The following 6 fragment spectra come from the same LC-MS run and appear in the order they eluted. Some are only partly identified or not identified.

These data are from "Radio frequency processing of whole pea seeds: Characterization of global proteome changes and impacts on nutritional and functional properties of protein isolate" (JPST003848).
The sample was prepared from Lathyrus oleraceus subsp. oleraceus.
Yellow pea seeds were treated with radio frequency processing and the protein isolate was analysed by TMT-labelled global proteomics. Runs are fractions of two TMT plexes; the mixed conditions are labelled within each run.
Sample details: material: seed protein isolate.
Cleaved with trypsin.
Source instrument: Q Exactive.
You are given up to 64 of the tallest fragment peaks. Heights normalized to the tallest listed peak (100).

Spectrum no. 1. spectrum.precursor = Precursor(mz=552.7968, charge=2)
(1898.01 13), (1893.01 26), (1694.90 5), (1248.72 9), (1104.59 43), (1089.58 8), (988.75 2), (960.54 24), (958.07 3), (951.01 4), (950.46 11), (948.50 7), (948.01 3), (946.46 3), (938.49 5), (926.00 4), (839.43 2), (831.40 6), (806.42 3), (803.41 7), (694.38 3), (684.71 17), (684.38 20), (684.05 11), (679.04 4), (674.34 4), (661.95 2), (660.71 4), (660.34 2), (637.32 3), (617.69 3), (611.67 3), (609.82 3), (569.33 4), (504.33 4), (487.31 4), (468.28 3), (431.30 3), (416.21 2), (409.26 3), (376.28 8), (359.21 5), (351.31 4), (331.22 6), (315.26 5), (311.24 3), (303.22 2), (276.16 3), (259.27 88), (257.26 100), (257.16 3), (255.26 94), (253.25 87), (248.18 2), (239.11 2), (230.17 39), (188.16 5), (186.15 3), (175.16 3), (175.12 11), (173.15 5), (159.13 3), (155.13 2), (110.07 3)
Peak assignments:
  175.12 y1
  637.32 y5
  331.22 b1
  468.28 b2
  569.33 b3
  831.40 b5
  416.21 b5 2+
  257.16 y2-NH3
  303.22 a1
  803.41 a5
  1104.59 p
  110.07 imm. H
  230.17 intact tag
Proposed peptide: [+229.1629]-THTLC[+45.9877]VR
Estimated confidence: strong, 90%
Protein: Ribosomal protein L37 (KIW84_058215, A0A9D5APY5)
Protein's organism: Pisum sativum
Neutral mass: 1103.579 Da

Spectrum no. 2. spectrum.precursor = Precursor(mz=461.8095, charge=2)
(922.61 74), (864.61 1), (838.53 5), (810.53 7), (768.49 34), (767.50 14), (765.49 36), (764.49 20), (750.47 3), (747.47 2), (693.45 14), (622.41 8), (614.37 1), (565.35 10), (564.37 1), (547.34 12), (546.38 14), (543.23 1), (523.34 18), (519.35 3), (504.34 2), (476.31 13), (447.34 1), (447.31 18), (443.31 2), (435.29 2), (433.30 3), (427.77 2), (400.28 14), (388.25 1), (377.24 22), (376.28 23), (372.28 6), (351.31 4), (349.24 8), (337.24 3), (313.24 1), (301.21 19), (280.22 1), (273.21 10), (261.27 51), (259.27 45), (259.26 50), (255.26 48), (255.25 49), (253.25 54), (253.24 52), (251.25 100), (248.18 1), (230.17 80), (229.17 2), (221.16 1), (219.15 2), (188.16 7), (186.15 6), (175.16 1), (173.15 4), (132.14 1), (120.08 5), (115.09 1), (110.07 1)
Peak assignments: nothing assigned
Proposed peptide: not identified
Neutral mass: 921.604 Da

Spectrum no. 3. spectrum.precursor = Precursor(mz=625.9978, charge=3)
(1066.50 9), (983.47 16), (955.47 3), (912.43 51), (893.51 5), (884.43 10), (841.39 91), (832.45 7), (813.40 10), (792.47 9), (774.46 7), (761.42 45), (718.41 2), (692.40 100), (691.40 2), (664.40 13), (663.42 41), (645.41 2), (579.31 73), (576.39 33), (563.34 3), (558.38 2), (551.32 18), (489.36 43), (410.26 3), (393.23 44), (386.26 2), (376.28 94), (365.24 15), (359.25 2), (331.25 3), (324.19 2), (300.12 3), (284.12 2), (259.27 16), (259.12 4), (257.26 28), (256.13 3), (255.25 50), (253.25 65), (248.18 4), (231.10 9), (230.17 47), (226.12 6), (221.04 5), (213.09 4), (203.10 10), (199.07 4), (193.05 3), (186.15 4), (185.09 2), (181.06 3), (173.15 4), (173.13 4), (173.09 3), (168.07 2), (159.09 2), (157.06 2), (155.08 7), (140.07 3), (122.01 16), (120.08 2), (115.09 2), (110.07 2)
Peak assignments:
  376.28 y1
  489.36 y2
  576.39 y3
  663.42 y4
  792.47 y5
  893.51 y6
  393.23 b1
  579.31 b2
  692.40 b3
  841.39 b4
  912.43 b5
  983.47 b6
  359.25 y1-NH3
  558.38 y3-H2O
  645.41 y4-H2O
  774.46 y5-H2O
  1066.50 b7-H2O
  365.24 a1
  551.32 a2
  664.40 a3
  813.40 a4
  884.43 a5
  955.47 a6
  155.08 int AT-H2O
  173.09 int AT
  193.05 int C[+45.9877]A-CO
  203.10 int TE-CO
  213.09 int TE-H2O
  221.04 int C[+45.9877]A
  231.10 int TE
  159.09 imm. W
  230.17 intact tag
Proposed peptide: [+229.1629]-YWLC[+45.9877]AATESSIK[+229.1629]
Estimated confidence: strong, 90%
Protein: Guanine nucleotide-binding protein subunit beta (KIW84_070133, A0A9D4VEV3)
Protein's organism: Pisum sativum
Neutral mass: 1874.972 Da

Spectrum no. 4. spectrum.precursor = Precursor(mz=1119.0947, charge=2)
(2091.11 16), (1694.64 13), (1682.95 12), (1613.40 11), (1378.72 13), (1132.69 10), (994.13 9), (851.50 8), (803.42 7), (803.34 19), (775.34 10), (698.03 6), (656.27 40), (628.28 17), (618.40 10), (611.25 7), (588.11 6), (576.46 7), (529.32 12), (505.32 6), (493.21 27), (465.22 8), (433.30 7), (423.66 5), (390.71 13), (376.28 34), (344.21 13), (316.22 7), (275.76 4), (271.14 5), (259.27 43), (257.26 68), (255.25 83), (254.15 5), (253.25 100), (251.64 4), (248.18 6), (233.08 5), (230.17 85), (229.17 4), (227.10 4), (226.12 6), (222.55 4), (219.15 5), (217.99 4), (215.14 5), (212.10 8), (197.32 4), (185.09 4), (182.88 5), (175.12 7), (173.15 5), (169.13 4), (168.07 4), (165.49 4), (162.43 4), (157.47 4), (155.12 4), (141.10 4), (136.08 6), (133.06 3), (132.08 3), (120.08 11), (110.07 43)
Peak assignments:
  376.28 y1
  505.32 y2
  618.40 y3
  344.21 b1
  493.21 b2
  656.27 b3
  803.34 b4
  316.22 a1
  465.22 a2
  628.28 a3
  775.34 a4
  120.08 imm. F
  136.08 imm. Y
  230.17 intact tag
Proposed peptide: [+229.1629]-NC[+45.9877]YFPVFVSSTVLEK[+229.1629]
Estimated confidence: strong, 90%
Neutral mass: 2236.175 Da

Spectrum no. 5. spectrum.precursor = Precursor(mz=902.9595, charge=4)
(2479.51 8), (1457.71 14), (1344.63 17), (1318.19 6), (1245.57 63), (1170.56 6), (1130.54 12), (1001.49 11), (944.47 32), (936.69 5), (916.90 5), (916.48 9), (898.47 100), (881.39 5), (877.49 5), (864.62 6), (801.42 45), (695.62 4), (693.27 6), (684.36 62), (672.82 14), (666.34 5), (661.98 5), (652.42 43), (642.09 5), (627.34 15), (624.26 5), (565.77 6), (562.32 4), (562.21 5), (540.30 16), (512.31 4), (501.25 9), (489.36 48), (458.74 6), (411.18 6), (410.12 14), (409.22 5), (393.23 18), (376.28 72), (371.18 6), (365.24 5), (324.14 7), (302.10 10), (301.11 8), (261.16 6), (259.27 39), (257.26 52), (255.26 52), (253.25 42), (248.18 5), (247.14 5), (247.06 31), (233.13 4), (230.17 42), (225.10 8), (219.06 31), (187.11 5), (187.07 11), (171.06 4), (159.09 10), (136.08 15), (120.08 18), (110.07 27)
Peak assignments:
  376.28 y1
  489.36 y2
  652.42 y3
  801.42 y4
  898.47 y5
  393.23 b1
  540.30 b2
  627.34 b3
  684.36 b4
  944.47 b6
  1001.49 b7
  1130.54 b8
  1245.57 b9
  1344.63 b10
  1457.71 b11
  666.34 b4-H2O
  365.24 a1
  512.31 a2
  916.48 a6
  187.07 int GE
  219.06 int PC[+45.9877]-CO
  225.10 int HS
  247.06 int PC[+45.9877]
  247.14 int FV
  261.16 int IF
  301.11 int AND
  302.10 int GED
  324.14 int WH
  409.22 int HSAL
  410.12 int PC[+45.9877]Y
  411.18 int WHS
  562.21 int PYGED
  110.07 imm. H
  120.08 imm. F
  136.08 imm. Y
  159.09 imm. W
  230.17 intact tag
Proposed peptide: [+229.1629]-YFSGPYGEDVIFVANDWHSALIPC[+45.9877]YLK[+229.1629]
Estimated confidence: strong, 90%
Neutral mass: 3607.809 Da

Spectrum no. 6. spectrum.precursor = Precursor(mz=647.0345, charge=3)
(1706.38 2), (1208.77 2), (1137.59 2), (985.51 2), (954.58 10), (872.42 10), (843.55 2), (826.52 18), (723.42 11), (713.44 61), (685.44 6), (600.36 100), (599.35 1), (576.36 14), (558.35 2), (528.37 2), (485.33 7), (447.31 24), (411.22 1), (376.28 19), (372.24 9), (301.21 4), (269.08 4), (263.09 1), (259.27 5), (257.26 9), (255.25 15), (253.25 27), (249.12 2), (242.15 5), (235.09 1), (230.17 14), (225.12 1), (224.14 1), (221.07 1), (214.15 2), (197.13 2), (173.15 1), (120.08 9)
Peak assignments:
  376.28 y1
  447.31 y2
  576.36 y3
  723.42 y4
  872.42 y5
  985.51 y6
  301.21 b1
  372.24 b2
  485.33 b3
  600.36 b4
  713.44 b5
  826.52 b6
  954.58 b7
  558.35 y3-H2O
  685.44 a5
  214.15 int LQ-CO
  235.09 int LC[+45.9877]-CO
  242.15 int LQ
  263.09 int LC[+45.9877]
  120.08 imm. F
  230.17 intact tag
Proposed peptide: [+229.1629]-AAIDILQLC[+45.9877]FEAK[+229.1629]
Estimated confidence: strong, 90%
Protein: 26S proteasome non-ATPase regulatory subunit 12 A, variant 2 (KIW84_071340, A0A9D4ZVW5)
Protein's organism: Pisum sativum
Neutral mass: 1938.082 Da